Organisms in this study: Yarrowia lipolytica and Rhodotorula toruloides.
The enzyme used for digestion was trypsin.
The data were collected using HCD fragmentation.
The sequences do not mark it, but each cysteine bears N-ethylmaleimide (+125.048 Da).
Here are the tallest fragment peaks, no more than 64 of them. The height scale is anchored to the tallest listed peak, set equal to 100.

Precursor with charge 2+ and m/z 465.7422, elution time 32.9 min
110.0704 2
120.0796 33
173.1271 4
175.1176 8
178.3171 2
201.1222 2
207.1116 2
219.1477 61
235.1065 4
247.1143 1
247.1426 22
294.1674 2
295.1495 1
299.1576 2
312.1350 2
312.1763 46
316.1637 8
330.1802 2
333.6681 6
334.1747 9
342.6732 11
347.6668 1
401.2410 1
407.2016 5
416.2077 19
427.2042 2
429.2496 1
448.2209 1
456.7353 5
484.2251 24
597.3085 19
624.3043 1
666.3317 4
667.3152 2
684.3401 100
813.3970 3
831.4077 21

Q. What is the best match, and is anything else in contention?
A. VFSLGDHR [0.99]

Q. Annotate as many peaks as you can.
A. {"110.0704": "immonium H", "120.0796": "immonium F", "173.1271": "int. SL-CO", "175.1176": "y1+", "201.1222": "int. SL", "207.1116": "int. FS-CO", "219.1477": "a2+", "235.1065": "int. FS", "247.1426": "b2+", "294.1674": "y2-H2O+", "295.1495": "y2-NH3+", "299.1576": "y5++", "312.1763": "y2+", "316.1637": "b3-H2O+", "333.6681": "y6-H2O++", "334.1747": "b3+", "342.6732": "y6++", "407.2016": "y7-H2O++", "416.2077": "y7++", "427.2042": "y3+", "429.2496": "b4-H2O+", "456.7353": "parent-H2O++", "484.2251": "y4+", "597.3085": "y5+", "666.3317": "y6-H2O+", "667.3152": "y6-NH3+", "684.3401": "y6+", "813.3970": "y7-H2O+", "831.4077": "y7+"}

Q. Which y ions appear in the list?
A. y1, y2, y3, y4, y5, y6 and y7.

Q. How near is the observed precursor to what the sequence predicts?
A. Using the theoretical m/z of 465.7432, one obtains an error of -2.2 ppm.

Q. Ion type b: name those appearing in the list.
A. b2 and b3.

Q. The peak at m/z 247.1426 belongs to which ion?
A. The peak at m/z 247.1426 is the ion b2+, which here means the first 2 residues (VF), charge 1+.